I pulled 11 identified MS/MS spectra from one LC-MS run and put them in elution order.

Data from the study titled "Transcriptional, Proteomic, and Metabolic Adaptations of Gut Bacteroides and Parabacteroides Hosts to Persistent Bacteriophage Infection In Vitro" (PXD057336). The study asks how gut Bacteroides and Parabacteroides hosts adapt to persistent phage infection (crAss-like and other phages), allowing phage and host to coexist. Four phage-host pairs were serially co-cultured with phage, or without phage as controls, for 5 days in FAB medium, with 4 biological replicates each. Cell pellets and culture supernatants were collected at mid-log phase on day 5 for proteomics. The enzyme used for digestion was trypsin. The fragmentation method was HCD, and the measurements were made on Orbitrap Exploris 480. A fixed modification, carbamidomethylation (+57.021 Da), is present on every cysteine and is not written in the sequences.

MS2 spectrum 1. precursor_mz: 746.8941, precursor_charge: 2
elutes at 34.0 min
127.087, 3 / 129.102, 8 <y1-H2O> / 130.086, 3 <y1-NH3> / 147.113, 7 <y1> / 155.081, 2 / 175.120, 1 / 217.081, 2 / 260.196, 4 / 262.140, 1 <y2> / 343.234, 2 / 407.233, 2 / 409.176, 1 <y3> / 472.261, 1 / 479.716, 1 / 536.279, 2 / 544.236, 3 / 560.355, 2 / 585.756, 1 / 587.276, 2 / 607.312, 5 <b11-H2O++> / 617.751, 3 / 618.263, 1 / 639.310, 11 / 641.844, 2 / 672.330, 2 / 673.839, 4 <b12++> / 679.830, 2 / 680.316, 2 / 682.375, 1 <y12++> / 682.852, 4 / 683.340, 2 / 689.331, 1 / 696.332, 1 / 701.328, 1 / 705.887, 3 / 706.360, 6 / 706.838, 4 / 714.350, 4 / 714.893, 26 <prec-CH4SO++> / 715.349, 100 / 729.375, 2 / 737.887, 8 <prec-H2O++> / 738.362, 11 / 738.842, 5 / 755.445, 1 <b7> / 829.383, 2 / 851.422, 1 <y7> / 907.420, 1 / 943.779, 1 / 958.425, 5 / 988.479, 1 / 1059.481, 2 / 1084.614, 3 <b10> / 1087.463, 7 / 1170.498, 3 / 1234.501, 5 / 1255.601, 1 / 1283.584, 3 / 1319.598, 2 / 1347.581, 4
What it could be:
#1 ERTGVVLSNKM[Oxidation]DK [0.90]
PTMs: oxidation on M11 | Elemental formula: C61H109N19O22S | Explained intensity: 23% | Taxon: Bacteroides xylanisolvens
Likely also present: SEVRDNQEEM[Oxidation]LK, charge 2, m/z 747.35; its peaks: b2 (217.081), y2 (260.196), y3 (407.233), y4 (536.279), b5 (587.276), b7 (829.383), y7 (907.420), b8 (958.425), b9 (1087.463), b10 (1234.501), b11 (1347.581)

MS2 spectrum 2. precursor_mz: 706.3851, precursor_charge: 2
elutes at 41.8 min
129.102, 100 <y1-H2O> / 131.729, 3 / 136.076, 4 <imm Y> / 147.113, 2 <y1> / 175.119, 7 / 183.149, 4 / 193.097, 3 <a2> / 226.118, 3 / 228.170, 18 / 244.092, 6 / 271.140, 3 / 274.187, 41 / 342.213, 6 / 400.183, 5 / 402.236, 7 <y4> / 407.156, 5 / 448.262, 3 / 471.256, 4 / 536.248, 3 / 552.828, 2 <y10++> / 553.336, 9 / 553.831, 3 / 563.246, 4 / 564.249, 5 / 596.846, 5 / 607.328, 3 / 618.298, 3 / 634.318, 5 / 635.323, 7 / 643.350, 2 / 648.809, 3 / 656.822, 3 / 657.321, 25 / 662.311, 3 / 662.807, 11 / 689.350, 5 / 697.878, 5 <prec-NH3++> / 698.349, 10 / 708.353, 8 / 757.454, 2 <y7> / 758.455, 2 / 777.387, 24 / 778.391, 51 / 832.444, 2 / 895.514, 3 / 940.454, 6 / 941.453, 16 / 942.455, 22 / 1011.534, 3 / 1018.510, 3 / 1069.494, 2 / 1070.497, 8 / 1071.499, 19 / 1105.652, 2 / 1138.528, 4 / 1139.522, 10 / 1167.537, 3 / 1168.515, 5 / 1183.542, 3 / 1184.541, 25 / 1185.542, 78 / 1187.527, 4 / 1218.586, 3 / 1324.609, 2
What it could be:
#1 GYSPLHNLKPGTK [0.90]
PTMs: none | Elemental formula: C64H102N18O18 | Explained intensity: 19%
Likely also present: VKNEYPQYDVR, charge 2, m/z 705.85; its peaks: y1 (175.119), b2 (228.170), y2 (274.187), b3 (342.213), b4 (471.256), b5 (634.318), y6 (777.387), y7 (940.454), y8 (1069.494), y9 (1183.542)

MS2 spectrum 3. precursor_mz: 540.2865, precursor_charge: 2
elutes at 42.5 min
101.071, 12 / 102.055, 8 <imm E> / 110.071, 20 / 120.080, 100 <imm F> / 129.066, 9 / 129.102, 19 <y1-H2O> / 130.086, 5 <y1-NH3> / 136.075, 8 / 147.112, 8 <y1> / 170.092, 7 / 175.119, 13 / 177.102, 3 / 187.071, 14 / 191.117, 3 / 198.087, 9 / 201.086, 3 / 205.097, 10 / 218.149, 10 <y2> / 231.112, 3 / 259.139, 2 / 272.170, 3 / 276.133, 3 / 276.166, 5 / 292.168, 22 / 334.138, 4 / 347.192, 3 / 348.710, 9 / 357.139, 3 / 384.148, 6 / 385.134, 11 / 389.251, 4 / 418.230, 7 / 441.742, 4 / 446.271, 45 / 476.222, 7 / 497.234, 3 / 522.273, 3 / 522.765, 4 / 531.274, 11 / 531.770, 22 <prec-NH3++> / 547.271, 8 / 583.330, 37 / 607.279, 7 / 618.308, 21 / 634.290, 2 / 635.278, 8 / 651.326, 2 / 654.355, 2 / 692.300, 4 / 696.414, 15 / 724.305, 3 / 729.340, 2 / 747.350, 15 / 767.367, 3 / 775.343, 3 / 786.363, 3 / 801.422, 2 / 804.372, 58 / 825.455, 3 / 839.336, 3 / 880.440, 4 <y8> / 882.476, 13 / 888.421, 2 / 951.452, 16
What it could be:
#1 KAASDLEFAK [0.85]
#2 anything else [0.15]
PTMs: none | Elemental formula: C48H78N12O16 | Explained intensity: 26%
Likely also present: GAFGEAEAEAK, charge 2, m/z 540.25; its peaks: b2 (129.066), b3 (276.133), y3 (347.192), y4 (418.230), y5 (547.271), y6 (618.308), y7 (747.350), y8 (804.372)

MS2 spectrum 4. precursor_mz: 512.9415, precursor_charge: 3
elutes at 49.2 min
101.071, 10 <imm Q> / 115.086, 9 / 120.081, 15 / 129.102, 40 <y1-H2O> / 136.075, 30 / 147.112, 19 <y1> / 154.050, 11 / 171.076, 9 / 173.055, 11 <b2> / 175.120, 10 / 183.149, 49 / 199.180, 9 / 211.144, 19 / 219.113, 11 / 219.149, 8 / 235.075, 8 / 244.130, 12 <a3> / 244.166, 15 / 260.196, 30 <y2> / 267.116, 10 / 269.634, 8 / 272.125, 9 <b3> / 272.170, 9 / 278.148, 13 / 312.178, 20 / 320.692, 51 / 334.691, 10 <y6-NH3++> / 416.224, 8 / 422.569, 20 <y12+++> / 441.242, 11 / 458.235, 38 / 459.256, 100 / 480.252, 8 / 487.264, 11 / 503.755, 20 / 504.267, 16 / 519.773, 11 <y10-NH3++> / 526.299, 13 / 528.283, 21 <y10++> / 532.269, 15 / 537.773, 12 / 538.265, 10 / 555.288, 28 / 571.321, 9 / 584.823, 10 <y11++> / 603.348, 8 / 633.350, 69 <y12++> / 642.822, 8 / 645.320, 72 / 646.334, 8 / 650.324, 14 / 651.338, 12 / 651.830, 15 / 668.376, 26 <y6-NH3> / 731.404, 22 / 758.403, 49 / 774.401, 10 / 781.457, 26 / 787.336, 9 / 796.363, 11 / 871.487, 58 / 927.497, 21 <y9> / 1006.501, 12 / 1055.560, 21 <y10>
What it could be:
#1 DGVPIQGNARPGDLK [0.99]
PTMs: none | Elemental formula: C65H109N21O22 | Explained intensity: 27% | Taxon: Bacteroides intestinalis
Likely also present: HFDGTTGAVYASPGR, charge 3, m/z 512.58; its peaks: y1 (175.120), y4 (416.224), y5 (487.264), y6 (650.324), b8 (787.336)

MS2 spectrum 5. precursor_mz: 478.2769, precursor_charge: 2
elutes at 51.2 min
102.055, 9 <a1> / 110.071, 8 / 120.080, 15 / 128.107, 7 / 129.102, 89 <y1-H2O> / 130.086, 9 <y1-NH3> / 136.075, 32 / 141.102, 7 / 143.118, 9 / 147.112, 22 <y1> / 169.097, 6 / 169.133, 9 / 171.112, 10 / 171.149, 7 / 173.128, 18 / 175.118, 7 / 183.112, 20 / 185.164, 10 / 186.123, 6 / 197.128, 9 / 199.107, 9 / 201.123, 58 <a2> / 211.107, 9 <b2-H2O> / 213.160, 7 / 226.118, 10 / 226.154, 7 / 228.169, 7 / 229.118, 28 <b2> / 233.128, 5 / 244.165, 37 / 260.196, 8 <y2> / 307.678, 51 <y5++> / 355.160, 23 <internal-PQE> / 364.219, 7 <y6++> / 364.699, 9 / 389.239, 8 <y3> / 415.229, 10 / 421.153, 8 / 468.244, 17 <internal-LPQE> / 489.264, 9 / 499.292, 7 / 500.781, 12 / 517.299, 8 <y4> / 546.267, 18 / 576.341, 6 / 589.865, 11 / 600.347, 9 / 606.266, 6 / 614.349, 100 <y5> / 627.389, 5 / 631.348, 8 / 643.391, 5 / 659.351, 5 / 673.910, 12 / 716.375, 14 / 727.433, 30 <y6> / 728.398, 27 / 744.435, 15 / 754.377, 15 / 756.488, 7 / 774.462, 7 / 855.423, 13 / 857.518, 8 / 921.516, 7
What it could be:
#1 EVLPQEIK [0.99]
PTMs: none | Elemental formula: C43H74N10O14 | Explained intensity: 48%

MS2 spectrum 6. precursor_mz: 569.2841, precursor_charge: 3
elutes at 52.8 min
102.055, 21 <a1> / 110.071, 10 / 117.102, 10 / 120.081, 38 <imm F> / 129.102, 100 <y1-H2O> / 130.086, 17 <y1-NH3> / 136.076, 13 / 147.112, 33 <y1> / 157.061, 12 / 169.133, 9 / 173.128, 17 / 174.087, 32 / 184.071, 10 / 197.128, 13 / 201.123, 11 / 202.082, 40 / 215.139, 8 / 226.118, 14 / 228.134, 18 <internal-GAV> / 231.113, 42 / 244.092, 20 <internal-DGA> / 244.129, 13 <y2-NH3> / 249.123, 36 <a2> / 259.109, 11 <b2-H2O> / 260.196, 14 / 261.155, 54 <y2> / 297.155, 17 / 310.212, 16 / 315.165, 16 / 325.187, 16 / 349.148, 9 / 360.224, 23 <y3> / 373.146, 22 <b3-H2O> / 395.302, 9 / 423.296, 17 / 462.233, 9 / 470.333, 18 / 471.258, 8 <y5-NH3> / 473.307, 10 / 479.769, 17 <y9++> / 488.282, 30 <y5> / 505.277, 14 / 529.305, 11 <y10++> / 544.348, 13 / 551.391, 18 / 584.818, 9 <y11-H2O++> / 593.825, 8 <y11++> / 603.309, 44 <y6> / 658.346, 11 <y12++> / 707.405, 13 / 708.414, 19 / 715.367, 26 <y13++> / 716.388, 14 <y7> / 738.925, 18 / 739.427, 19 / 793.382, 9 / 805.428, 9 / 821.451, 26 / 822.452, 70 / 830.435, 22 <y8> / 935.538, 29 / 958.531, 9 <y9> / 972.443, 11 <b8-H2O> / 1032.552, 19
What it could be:
#1 EFNEEVKNIDGAVNK [0.99]
PTMs: none | Elemental formula: C73H116N20O27 | Explained intensity: 48% | Taxon: Bacteroides intestinalis
Likely also present: NSINYALVNK, charge 2, m/z 568.30; its peaks: b2 (202.082), b3 (315.165), y4 (473.307), y5 (544.348), y6 (707.405), y7 (821.451)

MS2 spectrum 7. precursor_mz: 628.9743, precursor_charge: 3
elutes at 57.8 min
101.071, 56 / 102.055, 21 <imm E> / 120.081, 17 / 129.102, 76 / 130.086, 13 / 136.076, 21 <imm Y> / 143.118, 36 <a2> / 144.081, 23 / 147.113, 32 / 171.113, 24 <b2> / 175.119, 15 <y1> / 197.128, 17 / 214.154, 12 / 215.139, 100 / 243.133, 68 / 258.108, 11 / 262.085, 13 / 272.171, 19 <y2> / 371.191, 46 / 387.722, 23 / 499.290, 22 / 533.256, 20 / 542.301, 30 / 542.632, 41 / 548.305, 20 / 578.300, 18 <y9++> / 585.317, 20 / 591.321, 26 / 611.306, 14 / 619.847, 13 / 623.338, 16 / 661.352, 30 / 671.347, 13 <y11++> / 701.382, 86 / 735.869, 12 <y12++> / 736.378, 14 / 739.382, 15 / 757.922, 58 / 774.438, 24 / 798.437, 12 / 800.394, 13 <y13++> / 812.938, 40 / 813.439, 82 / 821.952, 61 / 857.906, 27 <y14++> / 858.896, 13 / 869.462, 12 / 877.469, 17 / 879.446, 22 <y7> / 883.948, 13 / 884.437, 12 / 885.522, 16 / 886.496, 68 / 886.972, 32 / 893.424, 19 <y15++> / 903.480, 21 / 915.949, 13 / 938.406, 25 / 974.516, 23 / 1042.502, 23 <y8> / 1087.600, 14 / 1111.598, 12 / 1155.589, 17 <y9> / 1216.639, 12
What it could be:
#1 VADEESVLYNHELNPR [0.99]
PTMs: none | Elemental formula: C81H125N23O29 | Explained intensity: 17%
Likely also present: LEQIGKELAELKEQEK, charge 3, m/z 629.01; its peaks: y1 (147.113), b2 (243.133), b3 (371.191), y4 (533.256), y5 (661.352), y6 (774.438), b7 (798.437), y7 (903.480), y8 (974.516), y9 (1087.600), b10 (1111.598), y10 (1216.639)

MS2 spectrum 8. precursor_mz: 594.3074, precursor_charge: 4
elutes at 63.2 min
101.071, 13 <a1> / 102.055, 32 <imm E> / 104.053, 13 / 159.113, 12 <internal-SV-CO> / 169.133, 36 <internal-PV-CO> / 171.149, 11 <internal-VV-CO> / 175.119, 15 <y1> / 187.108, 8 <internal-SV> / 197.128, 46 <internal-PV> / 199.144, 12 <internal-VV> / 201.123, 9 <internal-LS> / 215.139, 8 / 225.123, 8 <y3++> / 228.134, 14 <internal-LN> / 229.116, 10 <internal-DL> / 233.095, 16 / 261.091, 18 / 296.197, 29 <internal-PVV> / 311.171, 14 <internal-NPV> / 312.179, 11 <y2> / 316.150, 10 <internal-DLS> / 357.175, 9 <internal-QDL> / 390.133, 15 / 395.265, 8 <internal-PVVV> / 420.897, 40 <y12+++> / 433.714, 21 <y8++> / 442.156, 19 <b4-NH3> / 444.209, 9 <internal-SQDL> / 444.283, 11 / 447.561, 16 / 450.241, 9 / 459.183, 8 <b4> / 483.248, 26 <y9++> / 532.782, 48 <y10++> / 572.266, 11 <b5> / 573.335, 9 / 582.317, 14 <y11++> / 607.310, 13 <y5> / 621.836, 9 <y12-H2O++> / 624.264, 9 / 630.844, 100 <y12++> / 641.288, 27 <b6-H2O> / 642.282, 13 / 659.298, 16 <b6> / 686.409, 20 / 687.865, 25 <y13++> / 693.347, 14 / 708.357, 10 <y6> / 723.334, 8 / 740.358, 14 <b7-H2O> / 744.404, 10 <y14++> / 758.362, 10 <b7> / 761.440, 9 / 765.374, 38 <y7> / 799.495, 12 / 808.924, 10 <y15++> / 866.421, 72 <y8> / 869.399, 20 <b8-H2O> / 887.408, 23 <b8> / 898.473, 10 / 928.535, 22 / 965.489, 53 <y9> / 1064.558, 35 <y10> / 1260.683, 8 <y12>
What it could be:
#1 QSQDLSVELNPVVVTGTGTHHR [0.99]
PTMs: none | Elemental formula: C100H164N32O35 | Explained intensity: 81%

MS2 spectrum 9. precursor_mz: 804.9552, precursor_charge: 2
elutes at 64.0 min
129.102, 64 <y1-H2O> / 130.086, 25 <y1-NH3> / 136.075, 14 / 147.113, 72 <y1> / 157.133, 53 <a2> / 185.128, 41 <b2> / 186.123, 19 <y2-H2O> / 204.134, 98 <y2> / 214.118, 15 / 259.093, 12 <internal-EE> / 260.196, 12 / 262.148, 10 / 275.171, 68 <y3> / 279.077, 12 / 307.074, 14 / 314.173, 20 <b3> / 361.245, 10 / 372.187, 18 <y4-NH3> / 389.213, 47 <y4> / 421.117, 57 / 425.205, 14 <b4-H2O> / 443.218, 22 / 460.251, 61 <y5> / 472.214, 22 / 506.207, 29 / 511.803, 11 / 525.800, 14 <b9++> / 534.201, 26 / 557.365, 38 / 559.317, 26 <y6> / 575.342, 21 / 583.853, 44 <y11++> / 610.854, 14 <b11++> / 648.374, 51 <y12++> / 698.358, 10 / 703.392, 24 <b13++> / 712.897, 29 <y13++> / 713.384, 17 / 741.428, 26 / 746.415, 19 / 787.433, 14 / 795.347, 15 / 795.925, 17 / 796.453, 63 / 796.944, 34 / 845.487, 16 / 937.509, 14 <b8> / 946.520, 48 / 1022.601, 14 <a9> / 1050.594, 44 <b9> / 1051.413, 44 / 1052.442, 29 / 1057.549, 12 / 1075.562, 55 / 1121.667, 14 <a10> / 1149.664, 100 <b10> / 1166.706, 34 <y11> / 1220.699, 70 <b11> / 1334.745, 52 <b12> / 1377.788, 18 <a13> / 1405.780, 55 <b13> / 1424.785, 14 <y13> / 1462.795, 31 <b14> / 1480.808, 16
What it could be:
#1 AIEEPLRQIVANAGK [0.99]
PTMs: none | Elemental formula: C70H121N21O22 | Explained intensity: 63%

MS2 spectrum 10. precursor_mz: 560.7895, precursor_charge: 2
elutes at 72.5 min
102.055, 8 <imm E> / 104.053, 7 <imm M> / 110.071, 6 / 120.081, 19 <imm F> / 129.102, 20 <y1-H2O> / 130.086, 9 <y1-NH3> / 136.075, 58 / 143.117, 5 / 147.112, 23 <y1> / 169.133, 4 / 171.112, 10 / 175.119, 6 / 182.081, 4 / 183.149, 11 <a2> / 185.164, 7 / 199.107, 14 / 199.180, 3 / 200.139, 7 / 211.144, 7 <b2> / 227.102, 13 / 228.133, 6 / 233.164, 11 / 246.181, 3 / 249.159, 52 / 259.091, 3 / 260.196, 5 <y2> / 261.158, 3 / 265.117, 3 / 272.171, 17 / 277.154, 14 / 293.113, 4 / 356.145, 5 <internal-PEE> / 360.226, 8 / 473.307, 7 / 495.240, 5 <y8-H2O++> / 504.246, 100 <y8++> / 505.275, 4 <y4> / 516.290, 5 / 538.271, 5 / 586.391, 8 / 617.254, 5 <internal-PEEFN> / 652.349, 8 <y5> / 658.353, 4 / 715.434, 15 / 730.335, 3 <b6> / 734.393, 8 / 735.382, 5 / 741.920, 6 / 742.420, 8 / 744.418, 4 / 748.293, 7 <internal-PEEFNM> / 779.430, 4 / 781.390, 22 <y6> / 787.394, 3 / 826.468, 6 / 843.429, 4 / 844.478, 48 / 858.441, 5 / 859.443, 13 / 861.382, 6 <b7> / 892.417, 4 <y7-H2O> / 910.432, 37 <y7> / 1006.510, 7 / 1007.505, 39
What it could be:
#1 LPEEFNMLK [0.99]
PTMs: none | Elemental formula: C51H81N11O15S | Explained intensity: 40%
Likely also present: LYEELLNVK, charge 2, m/z 560.81; its peaks: y2 (246.181), b2 (277.154), y3 (360.226), y4 (473.307), y5 (586.391), y6 (715.434), y7 (844.478)

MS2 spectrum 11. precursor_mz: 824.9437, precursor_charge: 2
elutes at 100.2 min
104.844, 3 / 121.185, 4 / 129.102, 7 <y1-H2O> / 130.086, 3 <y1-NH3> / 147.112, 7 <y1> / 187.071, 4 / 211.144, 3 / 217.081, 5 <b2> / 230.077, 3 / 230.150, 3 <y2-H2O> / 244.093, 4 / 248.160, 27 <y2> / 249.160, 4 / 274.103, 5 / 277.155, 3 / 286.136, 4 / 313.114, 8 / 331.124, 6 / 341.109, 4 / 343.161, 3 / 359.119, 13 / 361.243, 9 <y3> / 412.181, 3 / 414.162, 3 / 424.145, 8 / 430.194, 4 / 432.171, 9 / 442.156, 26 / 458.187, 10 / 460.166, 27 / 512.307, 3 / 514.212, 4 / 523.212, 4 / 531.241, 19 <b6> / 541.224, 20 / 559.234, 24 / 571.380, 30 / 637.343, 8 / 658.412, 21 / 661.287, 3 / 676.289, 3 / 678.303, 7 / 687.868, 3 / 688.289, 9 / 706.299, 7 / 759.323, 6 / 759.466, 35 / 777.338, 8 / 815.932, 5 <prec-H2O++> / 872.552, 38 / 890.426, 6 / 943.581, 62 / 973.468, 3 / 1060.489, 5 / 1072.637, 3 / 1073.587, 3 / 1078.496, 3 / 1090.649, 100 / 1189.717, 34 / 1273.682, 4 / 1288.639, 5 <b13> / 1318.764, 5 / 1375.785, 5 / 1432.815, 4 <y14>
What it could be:
#1 TDATAAKTKAEEALTK [0.90]
PTMs: none | Elemental formula: C69H121N19O27 | Explained intensity: 13%